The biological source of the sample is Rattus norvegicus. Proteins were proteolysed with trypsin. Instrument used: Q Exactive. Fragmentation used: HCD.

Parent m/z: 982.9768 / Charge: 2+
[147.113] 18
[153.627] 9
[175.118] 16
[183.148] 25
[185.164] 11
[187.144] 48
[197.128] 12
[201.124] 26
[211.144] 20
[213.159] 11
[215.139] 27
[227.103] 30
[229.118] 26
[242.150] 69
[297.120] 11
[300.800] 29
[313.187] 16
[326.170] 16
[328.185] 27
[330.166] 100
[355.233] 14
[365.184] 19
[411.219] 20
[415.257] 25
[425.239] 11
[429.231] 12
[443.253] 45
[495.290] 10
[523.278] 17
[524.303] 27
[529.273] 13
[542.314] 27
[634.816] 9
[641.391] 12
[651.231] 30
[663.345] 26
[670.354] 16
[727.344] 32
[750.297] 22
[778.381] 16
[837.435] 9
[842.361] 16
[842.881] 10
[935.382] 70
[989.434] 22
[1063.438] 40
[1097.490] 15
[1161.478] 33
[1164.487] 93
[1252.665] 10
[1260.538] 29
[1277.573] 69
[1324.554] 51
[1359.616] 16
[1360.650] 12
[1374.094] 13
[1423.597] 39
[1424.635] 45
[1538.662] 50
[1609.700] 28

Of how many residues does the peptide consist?
18 residues long.

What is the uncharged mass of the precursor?
With 1.00728 as the proton mass, (m/z − 1.00728) × 2 = 1963.939 Da.

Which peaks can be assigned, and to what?
147.11 is y1, 187.14 is a2, 197.13 is b2-H2O, 201.12 is y2-NH3, 215.14 is b2, 328.19 is int(DLV), 330.17 is b3, 365.18 is y3, 415.26 is a4, 425.24 is b4-H2O, 443.25 is b4, 524.30 is b5-H2O, 542.31 is b5, 641.39 is b6, 663.35 is y7-CH4SO, 727.34 is y7, 842.36 is y8, 989.43 is y9, 1097.49 is y11-CH4SO, 1161.48 is y11, 1324.55 is y12, 1359.62 is y13-CH4SO, 1423.60 is y13

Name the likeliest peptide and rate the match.
TIDLVVYGDFN[+0.9840]GFSAM[+15.9949]AK
Estimated confidence: 90%

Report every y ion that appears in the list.
y1, y3, y7, y8, y9, y11, y12 and y13.

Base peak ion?
m/z 330.166 represents b3, namely the first 3 residues (TID), charge 1+.

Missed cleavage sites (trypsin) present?
No missed sites.